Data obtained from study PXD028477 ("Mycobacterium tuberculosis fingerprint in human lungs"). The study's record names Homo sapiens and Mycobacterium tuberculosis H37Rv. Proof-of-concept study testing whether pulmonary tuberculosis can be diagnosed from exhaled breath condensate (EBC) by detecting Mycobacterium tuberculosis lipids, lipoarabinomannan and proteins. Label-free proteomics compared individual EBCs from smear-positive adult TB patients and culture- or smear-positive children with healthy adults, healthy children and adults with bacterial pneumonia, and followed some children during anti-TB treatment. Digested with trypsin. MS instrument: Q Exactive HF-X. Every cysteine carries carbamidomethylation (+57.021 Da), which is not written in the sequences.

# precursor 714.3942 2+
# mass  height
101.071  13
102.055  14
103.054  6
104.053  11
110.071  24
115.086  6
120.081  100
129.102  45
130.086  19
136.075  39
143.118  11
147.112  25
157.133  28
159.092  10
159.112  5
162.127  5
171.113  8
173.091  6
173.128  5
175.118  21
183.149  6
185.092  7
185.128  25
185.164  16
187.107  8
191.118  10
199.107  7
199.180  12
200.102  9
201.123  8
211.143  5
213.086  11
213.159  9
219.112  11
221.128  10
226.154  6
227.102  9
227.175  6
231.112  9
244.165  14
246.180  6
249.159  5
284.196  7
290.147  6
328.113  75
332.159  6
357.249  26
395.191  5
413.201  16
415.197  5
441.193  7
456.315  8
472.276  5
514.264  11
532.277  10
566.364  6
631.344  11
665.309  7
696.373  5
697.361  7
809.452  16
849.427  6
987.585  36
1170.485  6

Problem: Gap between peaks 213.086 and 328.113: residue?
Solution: They sit 115.027 apart, and that matches aspartate (D) (residue mass 115.027).

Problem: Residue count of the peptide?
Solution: The peptide has 13 residues.

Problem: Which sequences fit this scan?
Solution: PDDLPFSTVVPLK
ID confidence: 95%
Close rivals: -

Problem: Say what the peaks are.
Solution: 120.081: F immonium; 129.102: y1-18; 130.086: y1-17; 147.112: y1; 185.092: a2; 213.086: b2; 328.113: b3; 332.159: PFS internal; 357.249: y3; 413.201: a4; 441.193: b4; 456.315: y4; 532.277: PFSTV internal; 631.344: PFSTVV internal; 987.585: y9